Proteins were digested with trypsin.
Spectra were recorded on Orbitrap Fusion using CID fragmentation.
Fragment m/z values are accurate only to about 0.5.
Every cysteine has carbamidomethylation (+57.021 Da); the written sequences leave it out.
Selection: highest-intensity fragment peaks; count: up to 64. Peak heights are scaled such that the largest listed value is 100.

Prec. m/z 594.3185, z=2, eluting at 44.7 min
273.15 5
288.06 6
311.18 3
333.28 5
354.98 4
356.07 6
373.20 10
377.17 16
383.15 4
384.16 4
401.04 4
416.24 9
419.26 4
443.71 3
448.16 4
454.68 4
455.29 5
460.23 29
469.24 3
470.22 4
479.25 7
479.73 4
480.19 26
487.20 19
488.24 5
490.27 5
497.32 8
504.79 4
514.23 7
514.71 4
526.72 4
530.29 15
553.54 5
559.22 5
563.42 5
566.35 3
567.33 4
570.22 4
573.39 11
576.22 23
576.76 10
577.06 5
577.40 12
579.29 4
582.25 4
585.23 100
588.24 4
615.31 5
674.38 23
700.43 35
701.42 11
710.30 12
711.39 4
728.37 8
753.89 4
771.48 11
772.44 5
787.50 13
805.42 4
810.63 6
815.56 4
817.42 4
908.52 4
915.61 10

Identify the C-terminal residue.
Arginine (R)

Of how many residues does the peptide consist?
The peptide has 12 residues.

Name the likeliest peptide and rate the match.
NGTGAITISPTR
ID confidence: high

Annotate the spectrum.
{"373.20": "y3+", "460.23": "y4+", "573.39": "y5+", "674.38": "y6+", "787.50": "y7+", "915.61": "y9+", "273.15": "b3+", "514.23": "b6+", "615.31": "b7+", "728.37": "b8+", "815.56": "b9+", "383.15": "b5-H2O+", "497.32": "b6-NH3+", "710.30": "b8-H2O+", "700.43": "a8+", "585.23": "parent-H2O++"}

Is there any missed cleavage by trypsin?
None were missed.

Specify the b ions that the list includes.
b3, b6, b7, b8 and b9.

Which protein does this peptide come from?
ATP-dependent RNA helicase (AB1Y20_017821, A0AB34JLN0), residues 169 to 180.

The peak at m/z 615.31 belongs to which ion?
The ion b7+ accounts for m/z 615.31: the first 7 residues (NGTGAIT), charge 1+.